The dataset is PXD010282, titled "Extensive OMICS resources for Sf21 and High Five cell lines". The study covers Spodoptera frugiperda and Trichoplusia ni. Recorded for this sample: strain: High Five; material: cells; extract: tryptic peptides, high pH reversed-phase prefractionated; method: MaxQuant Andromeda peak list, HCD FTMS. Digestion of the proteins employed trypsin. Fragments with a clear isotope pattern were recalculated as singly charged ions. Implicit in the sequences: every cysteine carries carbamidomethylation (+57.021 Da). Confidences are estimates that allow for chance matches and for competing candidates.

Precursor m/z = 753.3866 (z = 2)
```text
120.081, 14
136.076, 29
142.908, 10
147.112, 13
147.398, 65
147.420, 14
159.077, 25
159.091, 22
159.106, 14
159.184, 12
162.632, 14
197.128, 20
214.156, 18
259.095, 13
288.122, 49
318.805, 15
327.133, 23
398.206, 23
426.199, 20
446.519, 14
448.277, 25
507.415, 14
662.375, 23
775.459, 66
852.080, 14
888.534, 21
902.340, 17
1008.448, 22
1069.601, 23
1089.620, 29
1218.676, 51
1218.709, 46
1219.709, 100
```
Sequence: TGEESNLLDVSTLK - 0.99
Calculated monoisotopic mass: 1504.7621 Da
Mass error: -2.3 ppm
Cleavages seen: 8 of 13
Protein: Oxysterol-binding protein (LOC113508929, A0A7E5X5M7)
Order taken from the database: T1-G2, S5-N6, D9-V10, S11-L13
Peak labels: 147.112 is y1+ | 448.277 is y4+ | 662.375 is y6+ | 775.459 is y7+ | 888.534 is y8+ | 1089.620 is y10+ | 1218.676 is y11+ | 159.077 is b2+ | 288.122 is b3+